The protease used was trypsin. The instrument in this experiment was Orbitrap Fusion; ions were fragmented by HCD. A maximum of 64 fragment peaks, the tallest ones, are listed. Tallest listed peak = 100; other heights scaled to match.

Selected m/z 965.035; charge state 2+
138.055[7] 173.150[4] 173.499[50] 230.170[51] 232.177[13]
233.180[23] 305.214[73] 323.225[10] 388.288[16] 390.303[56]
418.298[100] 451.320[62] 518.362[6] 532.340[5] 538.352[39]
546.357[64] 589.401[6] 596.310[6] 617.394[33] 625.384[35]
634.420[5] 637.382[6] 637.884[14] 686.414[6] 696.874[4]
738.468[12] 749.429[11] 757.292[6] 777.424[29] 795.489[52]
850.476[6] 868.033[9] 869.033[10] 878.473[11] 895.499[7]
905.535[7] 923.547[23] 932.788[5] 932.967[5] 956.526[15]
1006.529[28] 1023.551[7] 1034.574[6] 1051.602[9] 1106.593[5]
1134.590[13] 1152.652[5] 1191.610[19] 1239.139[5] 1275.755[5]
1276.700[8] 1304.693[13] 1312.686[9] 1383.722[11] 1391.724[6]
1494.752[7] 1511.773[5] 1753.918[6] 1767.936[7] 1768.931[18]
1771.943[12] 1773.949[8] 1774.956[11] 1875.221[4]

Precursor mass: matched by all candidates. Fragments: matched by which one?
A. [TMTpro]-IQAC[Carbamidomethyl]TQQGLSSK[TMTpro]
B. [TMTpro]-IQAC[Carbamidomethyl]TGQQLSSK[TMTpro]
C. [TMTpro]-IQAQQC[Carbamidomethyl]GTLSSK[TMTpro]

Which one? A, [TMTpro]-IQAC[Carbamidomethyl]TQQGLSSK[TMTpro]. b and y ions matched: 21 for A, 17 for B and 13 for C.

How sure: 99%
Fragment annotation: 451.32 -> y1 | 538.35 -> y2 | 625.38 -> y3 | 738.47 -> y4 | 795.49 -> y5 | 923.55 -> y6 | 1051.60 -> y7 | 1152.65 -> y8 | 1312.69 -> y9 | 1383.72 -> y10 | 1511.77 -> y11 | 418.30 -> b1 | 546.36 -> b2 | 617.39 -> b3 | 777.42 -> b4 | 878.47 -> b5 | 1006.53 -> b6 | 1134.59 -> b7 | 1191.61 -> b8 | 1304.69 -> b9 | 1391.72 -> b10 | 905.54 -> y6-18 | 1034.57 -> y7-17 | 1494.75 -> y11-17 | 390.30 -> a1 | 518.36 -> a2 | 589.40 -> a3 | 749.43 -> a4 | 850.48 -> a5 | 1106.59 -> a7 | 1276.70 -> a9 | 956.53 -> p-17^2+ | 305.21 -> whole tag